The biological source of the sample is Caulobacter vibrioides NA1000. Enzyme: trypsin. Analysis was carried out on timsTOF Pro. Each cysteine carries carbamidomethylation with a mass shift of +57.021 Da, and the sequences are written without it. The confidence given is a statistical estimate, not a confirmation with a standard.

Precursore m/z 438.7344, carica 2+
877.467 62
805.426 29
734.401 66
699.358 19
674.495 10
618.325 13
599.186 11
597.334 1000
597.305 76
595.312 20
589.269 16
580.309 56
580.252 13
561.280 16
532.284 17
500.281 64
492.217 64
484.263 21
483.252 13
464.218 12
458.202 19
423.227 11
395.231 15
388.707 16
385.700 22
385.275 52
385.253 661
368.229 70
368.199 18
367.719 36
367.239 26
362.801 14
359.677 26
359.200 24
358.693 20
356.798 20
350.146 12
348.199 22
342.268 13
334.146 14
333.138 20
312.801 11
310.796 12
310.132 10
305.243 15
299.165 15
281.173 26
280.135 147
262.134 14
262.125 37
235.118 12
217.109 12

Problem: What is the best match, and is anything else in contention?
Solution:
#1 AAHPDPIR: near certain

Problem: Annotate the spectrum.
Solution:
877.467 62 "unknown"
805.426 29 "y(7)"
734.401 66 "unknown"
699.358 19 "unknown"
674.495 10 "unknown"
618.325 13 "unknown"
599.186 11 "unknown"
597.334 1000 "y(5)"
597.305 76 "unknown"
595.312 20 "unknown"
589.269 16 "b(6)"
580.309 56 "y(5)-17"
580.252 13 "unknown"
561.280 16 "unknown"
532.284 17 "unknown"
500.281 64 "y(4)"
492.217 64 "b(5)"
484.263 21 "unknown"
483.252 13 "y(4)-17"
464.218 12 "unknown"
458.202 19 "unknown"
423.227 11 "unknown"
395.231 15 "unknown"
388.707 16 "unknown"
385.700 22 "unknown"
385.275 52 "unknown"
385.253 661 "y(3)"
368.229 70 "y(3)-17"
368.199 18 "unknown"
367.719 36 "unknown"
367.239 26 "unknown"
362.801 14 "unknown"
359.677 26 "unknown"
359.200 24 "unknown"
358.693 20 "y(6)-18^2+"
356.798 20 "unknown"
350.146 12 "internal HPD"
348.199 22 "unknown"
342.268 13 "unknown"
334.146 14 "unknown"
333.138 20 "unknown"
312.801 11 "unknown"
310.796 12 "unknown"
310.132 10 "unknown"
305.243 15 "unknown"
299.165 15 "unknown"
281.173 26 "unknown"
280.135 147 "unknown"
262.134 14 "unknown"
262.125 37 "b(3)-18"
235.118 12 "internal HP"
217.109 12 "unknown"